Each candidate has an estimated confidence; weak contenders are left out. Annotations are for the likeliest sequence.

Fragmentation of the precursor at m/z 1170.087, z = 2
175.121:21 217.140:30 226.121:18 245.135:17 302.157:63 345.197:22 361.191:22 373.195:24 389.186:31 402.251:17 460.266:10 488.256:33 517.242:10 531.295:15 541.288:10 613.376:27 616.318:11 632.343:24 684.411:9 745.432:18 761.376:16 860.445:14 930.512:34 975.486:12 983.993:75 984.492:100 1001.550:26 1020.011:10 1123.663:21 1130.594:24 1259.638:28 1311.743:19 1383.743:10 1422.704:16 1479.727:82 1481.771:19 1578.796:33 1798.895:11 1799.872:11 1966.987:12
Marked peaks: 175.121 [y1+]; 217.140 [a2+]; 226.121 [int GAP]; 245.135 [b2+]; 302.157 [b3+]; 373.195 [b4+]; 389.186 [int PAGY]; 402.251 [y3+]; 488.256 [int PAGYV]; 531.295 [y4+]; 541.288 [b6+]; 632.343 [y5+]; 745.432 [y6+]; 761.376 [b8+]; 860.445 [b9+]; 930.512 [y8+]; 975.486 [y18-NH3++]; 983.993 [y18++]; 984.492 [y18++ iso1]; 1001.550 [y9+]; 1130.594 [y10+]; 1259.638 [y11+]; 1422.704 [y12+]; 1479.727 [y13+]; 1578.796 [y14+]; 1798.895 [y16+]; 1966.987 [y18+]
Peptide matches:
1. MIGAPAGYVGYEEAGQLTEQVR (confidence 99%)
Elemental formula: C102H159N27O34S
Calculated mass: 2338.1263 Da
Cleavages seen: 16 of 21
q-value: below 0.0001
Apparently also in the isolation window: ELTDQVTAGISTPATGLAPQGLAK (2+), giving 613.376 [y6+]; 684.411 [y7+]; 1123.663 [y12+]; 1311.743 [y14+]

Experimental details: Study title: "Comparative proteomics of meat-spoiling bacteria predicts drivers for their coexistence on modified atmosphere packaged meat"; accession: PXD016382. The sample: material: bacterial cells; medium: meat simulation medium; time: exponential growth phase. Proteins were subjected to digestion with trypsin. Instrument: Q Exactive HF-X, HCD.